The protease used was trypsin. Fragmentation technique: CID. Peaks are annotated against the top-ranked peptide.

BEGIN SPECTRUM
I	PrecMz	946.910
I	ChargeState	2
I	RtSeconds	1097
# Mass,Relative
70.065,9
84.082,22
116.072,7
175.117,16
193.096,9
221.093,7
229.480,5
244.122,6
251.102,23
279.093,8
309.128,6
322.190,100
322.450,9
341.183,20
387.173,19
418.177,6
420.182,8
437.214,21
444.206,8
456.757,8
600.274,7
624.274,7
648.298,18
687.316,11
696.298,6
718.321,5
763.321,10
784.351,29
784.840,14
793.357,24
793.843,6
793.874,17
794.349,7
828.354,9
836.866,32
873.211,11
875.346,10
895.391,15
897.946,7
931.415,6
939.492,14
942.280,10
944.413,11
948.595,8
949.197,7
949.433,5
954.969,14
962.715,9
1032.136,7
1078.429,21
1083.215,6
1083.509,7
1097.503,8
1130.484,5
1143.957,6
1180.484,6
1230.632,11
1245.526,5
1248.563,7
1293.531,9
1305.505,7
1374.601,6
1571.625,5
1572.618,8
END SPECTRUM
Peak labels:
y1+ +R: 175.117
y2+ +F: 322.190
y3+ +D: 437.214
y4+ +Y: 600.274
y7+ +ETN: 944.413
y8+ +W: 1130.484
y9+ +D: 1245.526
y10++ +K: 687.316
y12++ +PD: 793.357
y13++ +S: 836.866
b2+ +GY: 221.093
b6+: 648.298
b7+ +D: 763.321
b9+ +WE: 1078.429
b11+ +TN: 1293.531
b13+ +YD: 1571.625
y3-NH3+: 420.182
y5-H2O+: 696.298
y12-H2O++: 784.351
y12-NH3++: 784.840
y13-NH3++: 828.354
b4-H2O+: 387.173
a2+: 193.096
YS internal: 251.102
PDK internal: 341.183
imm. P: 70.065
imm. K-NH3: 84.082
b13+ isotope: 1572.618
What it could be:
- GYSPDKDWETNYDFR, probability 0.99
Mods: none
Formula: C85H113N21O29
Share of listed intensity explained: 62%
Cleavages seen: 11 of 14
Observed mass: 1891.805 Da
Order not fixed by the main ion series: G1-Y2, P4-D5, T10-N11